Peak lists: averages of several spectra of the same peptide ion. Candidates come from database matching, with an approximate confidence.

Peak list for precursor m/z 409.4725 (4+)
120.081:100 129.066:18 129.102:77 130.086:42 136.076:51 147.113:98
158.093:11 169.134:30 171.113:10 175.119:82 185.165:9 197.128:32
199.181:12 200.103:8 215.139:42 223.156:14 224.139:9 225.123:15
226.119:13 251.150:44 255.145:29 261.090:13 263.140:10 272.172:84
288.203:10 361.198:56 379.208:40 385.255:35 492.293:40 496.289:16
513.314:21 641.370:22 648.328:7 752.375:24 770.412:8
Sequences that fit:
* HLQIMELEGAQLPR: 0.99
Modifications: none; Elemental formula: C71H119N21O21S; Theoretical neutral mass: 1633.8610 Da; Explained intensity: 50%; Protein: Lipoprotein 28 (nlpA, P04846)
Fragment assignments:
120.081:100(none) 129.066:18(int. GA) 129.102:77(none) 130.086:42(none) 136.076:51(none) 147.113:98(none)
158.093:11(y1-NH3) 169.134:30(none) 171.113:10(none) 175.119:82(y1) 185.165:9(none) 197.128:32(none)
199.181:12(none) 200.103:8(int. AQ) 215.139:42(none) 223.156:14(a2) 224.139:9(none) 225.123:15(none)
226.119:13(none) 251.150:44(b2) 255.145:29(y2-NH3) 261.090:13(int. ME) 263.140:10(none) 272.172:84(y2)
288.203:10(none) 361.198:56(b3-H2O) 379.208:40(b3) 385.255:35(y3) 492.293:40(b4) 496.289:16(y4-NH3)
513.314:21(y4) 641.370:22(y6) 648.328:7(none) 752.375:24(b6) 770.412:8(y7)

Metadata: The sample comes from Escherichia coli. The experiment used HCD for fragmentation.